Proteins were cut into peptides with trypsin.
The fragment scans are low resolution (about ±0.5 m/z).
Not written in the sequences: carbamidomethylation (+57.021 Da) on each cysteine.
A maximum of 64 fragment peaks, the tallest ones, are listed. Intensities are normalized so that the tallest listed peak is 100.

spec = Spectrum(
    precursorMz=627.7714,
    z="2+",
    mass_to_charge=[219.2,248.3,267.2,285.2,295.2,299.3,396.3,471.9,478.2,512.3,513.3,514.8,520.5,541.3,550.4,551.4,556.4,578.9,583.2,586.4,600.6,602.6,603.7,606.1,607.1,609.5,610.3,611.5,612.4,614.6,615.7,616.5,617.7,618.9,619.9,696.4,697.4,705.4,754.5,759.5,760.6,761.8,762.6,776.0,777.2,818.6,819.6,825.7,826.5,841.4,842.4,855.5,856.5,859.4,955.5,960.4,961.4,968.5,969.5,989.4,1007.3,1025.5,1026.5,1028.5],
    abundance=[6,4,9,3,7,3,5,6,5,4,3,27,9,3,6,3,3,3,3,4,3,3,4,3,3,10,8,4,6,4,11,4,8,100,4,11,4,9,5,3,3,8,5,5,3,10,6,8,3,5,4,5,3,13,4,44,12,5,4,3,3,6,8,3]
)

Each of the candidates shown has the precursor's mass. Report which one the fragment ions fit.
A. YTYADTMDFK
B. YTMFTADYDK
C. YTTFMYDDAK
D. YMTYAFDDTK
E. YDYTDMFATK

Option D, YMTYAFDDTK.

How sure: 0.99
Peak labels: 248.3 is y2, 267.2 is a2, 295.2 is b2, 396.3 is b3, 478.2 is y4, 541.3 is b4-H2O, 612.4 is b5-H2O, 618.9 is prec-H2O 2+, 696.4 is y6, 697.4 is y6 13C, 759.5 is b6-H2O, 777.2 is b6, 841.4 is y7-H2O, 859.4 is y7, 960.4 is y8, 961.4 is y8 13C, 989.4 is b8-H2O, 1007.3 is b8